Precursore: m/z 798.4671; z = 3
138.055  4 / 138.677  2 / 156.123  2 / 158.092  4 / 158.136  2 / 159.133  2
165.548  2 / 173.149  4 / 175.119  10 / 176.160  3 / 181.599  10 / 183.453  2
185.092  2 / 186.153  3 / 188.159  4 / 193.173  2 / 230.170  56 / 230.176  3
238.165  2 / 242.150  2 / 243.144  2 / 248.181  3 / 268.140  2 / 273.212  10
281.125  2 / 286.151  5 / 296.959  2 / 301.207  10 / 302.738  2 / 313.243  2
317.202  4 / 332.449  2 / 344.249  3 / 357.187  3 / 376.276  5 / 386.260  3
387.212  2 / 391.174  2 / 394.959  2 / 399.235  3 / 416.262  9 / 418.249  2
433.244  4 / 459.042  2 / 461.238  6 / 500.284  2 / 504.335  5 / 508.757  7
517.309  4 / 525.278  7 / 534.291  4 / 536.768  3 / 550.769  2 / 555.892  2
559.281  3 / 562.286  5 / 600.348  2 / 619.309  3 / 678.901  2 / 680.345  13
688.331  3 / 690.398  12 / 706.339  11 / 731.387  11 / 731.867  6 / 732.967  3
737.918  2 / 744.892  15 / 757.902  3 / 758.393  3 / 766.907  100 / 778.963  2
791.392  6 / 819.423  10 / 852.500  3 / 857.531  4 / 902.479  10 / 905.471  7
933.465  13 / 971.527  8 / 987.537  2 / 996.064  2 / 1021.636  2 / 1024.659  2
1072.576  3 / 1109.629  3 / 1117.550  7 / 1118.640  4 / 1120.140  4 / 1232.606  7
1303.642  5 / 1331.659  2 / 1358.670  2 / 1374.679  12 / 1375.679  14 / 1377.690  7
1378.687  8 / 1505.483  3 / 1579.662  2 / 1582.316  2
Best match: (tmt)-STFDK(tmt)PK(tmt)PDGEQK(tmt) (90%)
Monoisotopic mass: 2392.3774 Da
Precursor error: +0.9 ppm
Matched intensity: 19%
Cleavages seen: 8 of 12
Protein match: Neurabin-1 (Ppp1r9a, O35867)
Measured neutral mass: 2392.379 Da
Fragment ions:
376.276	y1
504.335	y2
690.398	y4
902.479	y6
678.901	y8++
857.531	y9++
317.202	b1
418.249	b2
680.345	b4
852.500	b9++
230.170	intact tag
Probable co-eluting peptide: (tmt)-AC(cam)TGSLNM(ox)TLQR [z=2] - y1 175.119, y3 416.262, b2 461.238, y4 517.309, b3 562.286, b4 619.309, b5 706.339, b6 819.423, b7 933.465

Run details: This one is from Rattus norvegicus. Recorded for this sample: material: whole brain. Protease: trypsin. Run on Orbitrap Fusion, fragmented with HCD.